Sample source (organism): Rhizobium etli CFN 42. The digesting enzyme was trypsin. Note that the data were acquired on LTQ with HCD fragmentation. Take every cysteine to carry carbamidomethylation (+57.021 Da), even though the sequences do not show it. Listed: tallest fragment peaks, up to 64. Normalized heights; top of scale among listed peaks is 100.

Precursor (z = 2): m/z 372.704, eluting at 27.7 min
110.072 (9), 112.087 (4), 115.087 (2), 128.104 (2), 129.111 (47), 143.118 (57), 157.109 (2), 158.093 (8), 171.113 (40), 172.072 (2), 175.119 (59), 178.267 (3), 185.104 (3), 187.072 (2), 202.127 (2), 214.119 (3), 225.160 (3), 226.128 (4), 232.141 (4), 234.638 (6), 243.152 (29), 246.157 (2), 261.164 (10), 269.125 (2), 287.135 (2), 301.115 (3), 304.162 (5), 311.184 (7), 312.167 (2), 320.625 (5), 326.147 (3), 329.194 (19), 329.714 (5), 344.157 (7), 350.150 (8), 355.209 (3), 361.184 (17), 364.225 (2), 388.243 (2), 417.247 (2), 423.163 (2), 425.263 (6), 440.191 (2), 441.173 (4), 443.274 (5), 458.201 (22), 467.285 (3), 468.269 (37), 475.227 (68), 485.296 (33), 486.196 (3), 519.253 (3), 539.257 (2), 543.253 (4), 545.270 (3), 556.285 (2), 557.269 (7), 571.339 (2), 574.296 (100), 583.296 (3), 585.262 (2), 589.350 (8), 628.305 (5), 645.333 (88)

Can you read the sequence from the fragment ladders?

Precursor: m/z 372.704; charge: 2+; neutral mass: 743.393 Da.

y ladder, starting at 19.018 for water plus a proton, read from the C-terminus:
y1 175.119: +156.101 = R
y2 304.162: +129.043 = E
y3 361.184: +57.022 = G
y4 475.227: +114.043 = N
y5 574.296: +99.069 = V
y6 645.333: +71.037 = A
Spacing between the final y ion and MH+: 99.07 = V

The peptide comes out as VAVNGER, calculated mass 743.393 Da.

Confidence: firm, 99%
Ion assignments: 112.087 = imm R-NH3; 143.118 = a2; 157.109 = y1-H2O; 158.093 = y1-NH3; 171.113 = b2; 172.072 = int(NG); 175.119 = y1; 187.072 = int(GE); 214.119 = int(VN); 287.135 = y2-NH3; 301.115 = int(NGE); 304.162 = y2; 344.157 = y3-NH3; 361.184 = y3; 458.201 = y4-NH3; 475.227 = y4; 556.285 = y5-H2O; 557.269 = y5-NH3; 574.296 = y5; 628.305 = y6-NH3; 645.333 = y6